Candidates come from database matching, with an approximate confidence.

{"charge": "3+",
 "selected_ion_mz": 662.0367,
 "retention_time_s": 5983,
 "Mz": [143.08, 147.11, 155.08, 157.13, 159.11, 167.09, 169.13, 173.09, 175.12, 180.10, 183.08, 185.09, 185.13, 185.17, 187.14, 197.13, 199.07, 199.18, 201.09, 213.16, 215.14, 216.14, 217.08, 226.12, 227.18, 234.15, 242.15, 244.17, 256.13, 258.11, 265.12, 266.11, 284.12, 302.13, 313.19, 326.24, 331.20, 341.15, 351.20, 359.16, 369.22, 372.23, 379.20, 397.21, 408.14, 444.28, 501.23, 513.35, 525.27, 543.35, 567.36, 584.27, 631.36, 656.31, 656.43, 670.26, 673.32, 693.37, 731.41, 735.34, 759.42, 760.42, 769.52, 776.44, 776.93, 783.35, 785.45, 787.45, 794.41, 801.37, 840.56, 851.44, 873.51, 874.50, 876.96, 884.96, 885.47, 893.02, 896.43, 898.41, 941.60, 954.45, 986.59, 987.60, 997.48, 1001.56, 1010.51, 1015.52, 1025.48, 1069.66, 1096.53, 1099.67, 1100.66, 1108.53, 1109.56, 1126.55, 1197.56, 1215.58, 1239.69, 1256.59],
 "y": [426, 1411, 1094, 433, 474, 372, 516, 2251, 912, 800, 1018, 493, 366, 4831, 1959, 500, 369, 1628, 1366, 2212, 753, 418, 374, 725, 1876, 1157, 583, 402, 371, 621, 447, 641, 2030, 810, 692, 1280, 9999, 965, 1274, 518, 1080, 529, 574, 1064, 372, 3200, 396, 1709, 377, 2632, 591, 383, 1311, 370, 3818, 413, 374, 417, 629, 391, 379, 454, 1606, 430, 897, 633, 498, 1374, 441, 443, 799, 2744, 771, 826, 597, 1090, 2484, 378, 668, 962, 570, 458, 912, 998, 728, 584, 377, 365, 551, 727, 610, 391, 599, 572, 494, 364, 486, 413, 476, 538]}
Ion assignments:
147.11	y1 +K
234.15	y2 +S
331.20	y3 +P
444.28	y4 +L
543.35	y5 +V
656.43	y6 +L
769.52	y7 +I
840.56	y8 +A
941.60	y9 +T
1069.66	y11 +GA
785.45	y15^2
201.09	b2 +EA
302.13	b3 +T
1215.58	b12
216.14	y2-H2O
313.19	y3-H2O
776.44	y15-H2O^2
776.93	y15-NH3^2
183.08	b2-H2O
284.12	b3-H2O
397.21	b4-H2O
525.27	b5-H2O
898.41	b8-NH3
954.45	b9-H2O
1025.48	b10-H2O
1126.55	b11-H2O
173.09	a2
157.13	int. AI-CO
185.09	int. PS
185.13	int. AI
185.17	int. LV-CO
187.14	int. TI-CO
197.13	int. TI-H2O
199.18	int. IL-CO
213.16	int. LV
215.14	int. TI
227.18	int. IL
242.15	int. IQ
258.11	int. QE
326.24	int. ILV
501.23	int. QEDK
Candidates:
1) EATIQEDKGATAILVLPSK	0.99
Modified residues: none | Precursor mass error: -0.3 ppm | Share of listed intensity explained: 59% | Backbone bonds with an ion: 13 of 18 | Protein: Long-chain fatty acid transport protein 5 (Slc27a5, Q9ES38) | Location: 165-183 | Taxon: Rattus norvegicus

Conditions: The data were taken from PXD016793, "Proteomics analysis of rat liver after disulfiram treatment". Sample origin: Rattus norvegicus. Experimental condition: strain: Sprague-Dawley; material: liver; treatment: disulfiram; dose: 100 mg/kg body weight; medium: standard diet; time: 12 weeks. Digestion of the proteins employed trypsin. MS2 spectra: HCD, acquired on Q Exactive.